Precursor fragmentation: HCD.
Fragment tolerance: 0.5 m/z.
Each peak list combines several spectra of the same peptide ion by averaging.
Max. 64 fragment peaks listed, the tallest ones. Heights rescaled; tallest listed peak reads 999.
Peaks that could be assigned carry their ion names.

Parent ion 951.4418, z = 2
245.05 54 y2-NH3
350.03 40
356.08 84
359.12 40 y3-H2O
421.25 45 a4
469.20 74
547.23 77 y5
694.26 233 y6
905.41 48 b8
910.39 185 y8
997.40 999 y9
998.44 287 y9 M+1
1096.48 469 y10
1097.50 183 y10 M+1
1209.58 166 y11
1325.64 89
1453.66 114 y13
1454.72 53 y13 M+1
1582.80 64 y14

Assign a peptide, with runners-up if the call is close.
GYVEEDLVSTDFLGDSR [99%]